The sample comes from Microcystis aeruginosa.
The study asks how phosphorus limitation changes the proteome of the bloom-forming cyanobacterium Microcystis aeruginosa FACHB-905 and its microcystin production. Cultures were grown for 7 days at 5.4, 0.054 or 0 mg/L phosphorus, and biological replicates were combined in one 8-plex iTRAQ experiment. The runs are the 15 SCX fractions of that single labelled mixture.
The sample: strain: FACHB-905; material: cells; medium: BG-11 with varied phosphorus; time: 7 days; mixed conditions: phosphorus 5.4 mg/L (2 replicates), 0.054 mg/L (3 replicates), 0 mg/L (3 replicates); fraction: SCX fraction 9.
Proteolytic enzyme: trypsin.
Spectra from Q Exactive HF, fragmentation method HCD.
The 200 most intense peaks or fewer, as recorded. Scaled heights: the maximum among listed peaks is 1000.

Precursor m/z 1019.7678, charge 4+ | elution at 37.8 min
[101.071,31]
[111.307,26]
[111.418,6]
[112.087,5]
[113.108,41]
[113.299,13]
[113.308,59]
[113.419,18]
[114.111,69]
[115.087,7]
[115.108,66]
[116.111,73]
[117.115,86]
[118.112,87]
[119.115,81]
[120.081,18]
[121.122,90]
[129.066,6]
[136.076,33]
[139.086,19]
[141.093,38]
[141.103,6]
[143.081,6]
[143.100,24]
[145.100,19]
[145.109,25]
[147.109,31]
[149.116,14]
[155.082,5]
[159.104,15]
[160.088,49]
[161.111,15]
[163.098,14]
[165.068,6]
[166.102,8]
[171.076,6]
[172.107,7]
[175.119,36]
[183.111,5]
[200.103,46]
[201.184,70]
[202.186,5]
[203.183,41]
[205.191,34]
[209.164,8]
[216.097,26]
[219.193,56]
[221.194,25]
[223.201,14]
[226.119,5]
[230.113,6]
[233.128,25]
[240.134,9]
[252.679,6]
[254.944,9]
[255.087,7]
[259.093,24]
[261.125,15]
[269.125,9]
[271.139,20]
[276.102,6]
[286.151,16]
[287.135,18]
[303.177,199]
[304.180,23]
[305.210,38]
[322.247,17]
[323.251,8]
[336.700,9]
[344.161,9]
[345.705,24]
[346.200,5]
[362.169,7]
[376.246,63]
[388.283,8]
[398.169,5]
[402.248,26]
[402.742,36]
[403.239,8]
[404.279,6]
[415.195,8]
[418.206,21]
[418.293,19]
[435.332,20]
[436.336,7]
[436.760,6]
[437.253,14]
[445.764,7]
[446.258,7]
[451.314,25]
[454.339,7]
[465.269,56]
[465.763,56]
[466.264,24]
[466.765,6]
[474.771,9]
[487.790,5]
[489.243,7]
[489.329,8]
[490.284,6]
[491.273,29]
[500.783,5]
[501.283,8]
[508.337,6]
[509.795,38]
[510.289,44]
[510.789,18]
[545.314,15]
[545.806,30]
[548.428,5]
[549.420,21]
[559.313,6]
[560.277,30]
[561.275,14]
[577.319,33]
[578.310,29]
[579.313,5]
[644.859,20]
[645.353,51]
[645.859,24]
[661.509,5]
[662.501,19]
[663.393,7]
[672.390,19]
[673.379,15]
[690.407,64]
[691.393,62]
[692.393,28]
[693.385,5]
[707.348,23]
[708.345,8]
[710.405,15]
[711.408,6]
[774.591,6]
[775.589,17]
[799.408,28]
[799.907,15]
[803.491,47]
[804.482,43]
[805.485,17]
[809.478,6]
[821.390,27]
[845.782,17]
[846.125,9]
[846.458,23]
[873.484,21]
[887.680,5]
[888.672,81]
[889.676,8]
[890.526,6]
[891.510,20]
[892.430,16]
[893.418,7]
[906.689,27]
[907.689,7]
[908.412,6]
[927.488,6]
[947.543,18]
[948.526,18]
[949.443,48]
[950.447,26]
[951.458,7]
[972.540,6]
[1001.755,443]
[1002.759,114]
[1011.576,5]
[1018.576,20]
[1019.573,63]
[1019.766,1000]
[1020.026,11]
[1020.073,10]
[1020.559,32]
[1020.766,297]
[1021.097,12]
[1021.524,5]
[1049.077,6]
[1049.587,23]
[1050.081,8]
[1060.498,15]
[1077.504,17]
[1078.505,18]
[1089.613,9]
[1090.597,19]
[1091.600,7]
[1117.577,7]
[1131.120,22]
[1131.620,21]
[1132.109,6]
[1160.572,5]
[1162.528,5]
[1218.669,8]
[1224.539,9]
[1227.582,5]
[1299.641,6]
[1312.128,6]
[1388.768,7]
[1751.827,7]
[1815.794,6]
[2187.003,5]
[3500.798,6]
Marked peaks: imm Q (101.07), imm R-NH3 (112.09), reporter (113.11), reporter (114.11), reporter (115.11), reporter (116.11), reporter (117.12), reporter (118.11), reporter (119.12), reporter (121.12), imm Y (136.08), y1 (175.12), internal GAA (200.10), internal SGA (216.10), internal AAQ (271.14), y2-NH3 (286.15), internal SGAA (287.14), y2 (303.18), y2 isotope (304.18), whole tag (305.21), internal PYT-H2O (344.16), internal PYT (362.17), b1 (376.25), y3 (418.21), y4 (489.24), b2 (491.27), y5 (560.28), b3 (578.31), b3 isotope (579.31), a4 (663.39), b4-H2O (673.38), b4 (691.39), b4 isotope (692.39), y6 (707.35), y6 isotope (708.35), b5 (804.48), b5 isotope (805.49), internal VYNK[+304.2054] (809.48), y7 (821.39), b6-H2O (873.48), b6 (891.51), y8 (892.43), b7 (948.53), y9 (949.44), y9 isotope (950.45), y9 2nd isotope (951.46), b15++ (1049.59), b15++ isotope (1050.08), y10-NH3 (1060.50), y10 (1077.50), y10 isotope (1078.51), b9 (1090.60), b9 isotope (1091.60), b16++ (1131.12), b16++ isotope (1131.62), b10 (1218.67), y11 (1224.54), b12 (1388.77)
Peptide: [+304.2054]-AN[+0.9840]SLISGAAQAVYNK[+304.2054]YPYTTQM[+15.9949]QGANFAADQR picked at isotope +1 (0.85); else anything else (0.15)
PTMs: an iTRAQ 8-plex tag on the N-terminus, deamidation on N2, an iTRAQ 8-plex tag on K15 and oxidation on M22; Molecular formula: C164[13C]14H276N48[15N]2O57S; Calculated monoisotopic mass: 4074.0367 Da; Intensity explained: 31%; Bonds covered: 23 of 31; Neutral mass: 4075.042 Da (M+1 peak)